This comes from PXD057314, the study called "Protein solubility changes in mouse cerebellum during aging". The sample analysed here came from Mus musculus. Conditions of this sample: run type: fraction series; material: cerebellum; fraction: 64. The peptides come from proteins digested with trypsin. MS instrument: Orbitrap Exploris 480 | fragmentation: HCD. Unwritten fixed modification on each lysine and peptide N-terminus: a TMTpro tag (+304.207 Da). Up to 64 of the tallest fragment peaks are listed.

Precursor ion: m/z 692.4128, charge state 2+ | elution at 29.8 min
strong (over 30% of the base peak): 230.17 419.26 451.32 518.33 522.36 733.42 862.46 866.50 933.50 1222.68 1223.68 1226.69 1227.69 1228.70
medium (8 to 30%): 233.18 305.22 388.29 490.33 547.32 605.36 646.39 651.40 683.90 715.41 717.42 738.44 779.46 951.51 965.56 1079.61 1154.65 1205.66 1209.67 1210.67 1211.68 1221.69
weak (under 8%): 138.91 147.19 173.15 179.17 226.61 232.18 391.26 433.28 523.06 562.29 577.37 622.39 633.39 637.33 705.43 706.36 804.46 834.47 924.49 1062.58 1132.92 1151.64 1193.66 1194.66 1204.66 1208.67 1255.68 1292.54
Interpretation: NVSQEAK
P(correct): 99%
Explained intensity: 44% | Backbone bonds with an ion: 6 of 6 | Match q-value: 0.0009 | Protein: Ribosomal protein S6 kinase alpha-5 (Rps6ka5, Q8C050) | Protein positions: 719-725 | Precursor neutral mass: 1382.811 Da
Explained peaks: 451.32 [y1], 522.36 [y2], 651.40 [y3], 779.46 [y4], 866.50 [y5], 965.56 [y6], 419.26 [b1], 518.33 [b2], 605.36 [b3], 733.42 [b4], 862.46 [b5], 933.50 [b6], 633.39 [y3-H2O], 715.41 [b4-H2O], 391.26 [a1], 490.33 [a2], 577.37 [a3], 705.43 [a4], 834.47 [a5], 683.90 [parent-NH3^2+], 305.22 [whole tag]
Likely interfering peptide: QNVASEK/2 at m/z 692.41, with 547.32 [b2], 646.39 [b3], 717.42 [b4], 738.44 [y4], 804.46 [b5]